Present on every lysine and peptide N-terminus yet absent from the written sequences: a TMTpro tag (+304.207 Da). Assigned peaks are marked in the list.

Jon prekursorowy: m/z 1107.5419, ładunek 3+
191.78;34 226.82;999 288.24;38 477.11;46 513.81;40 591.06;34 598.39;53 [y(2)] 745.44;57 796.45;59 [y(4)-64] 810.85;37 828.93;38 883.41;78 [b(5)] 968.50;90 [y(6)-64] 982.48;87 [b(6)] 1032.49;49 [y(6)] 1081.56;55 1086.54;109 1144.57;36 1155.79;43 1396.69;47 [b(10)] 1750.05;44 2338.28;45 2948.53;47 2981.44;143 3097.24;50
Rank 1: EGDNYVVLSDILGDEDHLGDM[Oxidation]DFK
ID confidence: 0.90
Chemical formula: C132[13C]14H224N30[15N]4O51S; Monoisotopic mass: 3319.6051 Da; Mass error: -0.4 ppm; Explained intensity: 20%; Order not shown by the fragments: E1-Y5, V7-D10, I11-L18, G19-D22, F23-K24

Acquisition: Proteins were digested with trypsin. Which instrument? Orbitrap Fusion Lumos.